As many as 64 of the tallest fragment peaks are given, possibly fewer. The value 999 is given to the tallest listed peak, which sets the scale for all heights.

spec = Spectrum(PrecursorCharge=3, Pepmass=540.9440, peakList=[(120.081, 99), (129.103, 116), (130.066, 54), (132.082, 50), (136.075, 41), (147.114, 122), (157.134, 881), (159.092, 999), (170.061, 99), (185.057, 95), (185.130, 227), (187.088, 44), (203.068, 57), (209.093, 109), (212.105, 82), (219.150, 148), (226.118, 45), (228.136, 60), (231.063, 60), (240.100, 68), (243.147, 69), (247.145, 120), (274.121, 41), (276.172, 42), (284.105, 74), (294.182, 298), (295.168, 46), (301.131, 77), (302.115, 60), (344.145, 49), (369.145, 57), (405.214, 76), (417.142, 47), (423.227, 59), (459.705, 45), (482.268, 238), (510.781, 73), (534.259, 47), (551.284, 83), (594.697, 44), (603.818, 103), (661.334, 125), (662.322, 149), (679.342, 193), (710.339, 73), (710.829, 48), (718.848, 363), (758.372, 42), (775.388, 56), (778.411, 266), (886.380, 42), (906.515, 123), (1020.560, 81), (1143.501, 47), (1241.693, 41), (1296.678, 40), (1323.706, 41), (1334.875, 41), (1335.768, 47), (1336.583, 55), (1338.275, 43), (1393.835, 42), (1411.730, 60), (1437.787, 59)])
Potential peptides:
1. ALDDWNKVQQEFK [high]
Molecular formula: C73H109N19O23; Mass error: +9.7 ppm; Intensity explained: 71%; Backbone bonds with an ion: 12 of 12; Organism: Mytilus galloprovincialis; Precursor neutral mass: 1619.810 Da; Residues the ladder does not order: none
Explained peaks:
120.08 → immonium F
129.10 → y1-H2O
147.11 → y1
157.13 → a2
159.09 → immonium W
185.13 → b2
203.07 → internal DD-CO
228.14 → internal VQ
231.06 → internal DD
243.15 → internal NK
274.12 → internal DW-CO
276.17 → y2-H2O
294.18 → y2
301.13 → internal WN
302.12 → internal DW
344.15 → internal LDD
405.21 → y3-H2O
417.14 → internal DDW
423.23 → y3
510.78 → y8^2+
534.26 → y4-NH3
551.28 → y4
603.82 → y9^2+
661.33 → y10^2+
662.32 → y5-NH3
679.34 → y5
710.34 → y11-NH3^2+
718.85 → y11^2+
775.39 → y12^2+
778.41 → y6
906.52 → y7
1020.56 → y8

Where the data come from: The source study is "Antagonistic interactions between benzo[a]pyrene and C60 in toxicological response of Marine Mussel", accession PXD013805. Sample species: Mytilus galloprovincialis. Proteins were proteolysed with trypsin. Measurements were performed with LTQ Orbitrap Velos as the instrument.